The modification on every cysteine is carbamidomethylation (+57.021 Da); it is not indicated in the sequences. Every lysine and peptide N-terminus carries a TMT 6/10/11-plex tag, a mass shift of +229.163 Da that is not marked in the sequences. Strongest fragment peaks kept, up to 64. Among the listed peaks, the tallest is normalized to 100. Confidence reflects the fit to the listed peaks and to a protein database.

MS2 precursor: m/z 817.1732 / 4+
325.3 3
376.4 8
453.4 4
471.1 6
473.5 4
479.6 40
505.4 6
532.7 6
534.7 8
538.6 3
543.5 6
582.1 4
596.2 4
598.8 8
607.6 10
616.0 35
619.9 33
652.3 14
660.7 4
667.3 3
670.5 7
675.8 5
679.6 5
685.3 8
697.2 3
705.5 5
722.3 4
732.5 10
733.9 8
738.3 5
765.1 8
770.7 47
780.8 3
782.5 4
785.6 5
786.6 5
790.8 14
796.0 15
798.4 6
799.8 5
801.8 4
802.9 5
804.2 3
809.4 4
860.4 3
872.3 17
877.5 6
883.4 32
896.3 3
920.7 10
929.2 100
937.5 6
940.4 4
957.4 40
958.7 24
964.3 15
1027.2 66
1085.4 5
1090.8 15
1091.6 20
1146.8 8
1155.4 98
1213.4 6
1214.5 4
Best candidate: DMEKLDEM(+15.99)EFNPVQQPQLNEK
Confidence in the match: moderate
Runners-up: DM(+15.99)EKLDEMEFNPVQQPQLNEK [very weak]
Identified fragments under the best match: 929.2 -> b11²⁺; 1155.4 -> b15²⁺; 1027.2 -> b13²⁺; 957.4 -> y6; 479.6 -> y6²⁺; 872.3 -> b10²⁺; 732.5 -> y4; 607.6 -> y8²⁺; 376.4 -> y1; 733.9 -> b8²⁺; 505.4 -> y2; 705.5 -> y10²⁺

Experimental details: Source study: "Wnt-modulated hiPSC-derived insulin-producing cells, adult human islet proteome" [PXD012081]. The sample is from Homo sapiens. Experimental condition: run type: fraction series; material: hiPSC-derived pancreatic endocrine cells and adult pancreatic islets (mixed in TMT pool); extract: basic pH reversed-phase peptide fraction. Proteolytic enzyme: trypsin. MS/MS on Orbitrap Fusion, fragmentation by CID. Fragments were measured at unit resolution, so match them within 0.5 m/z.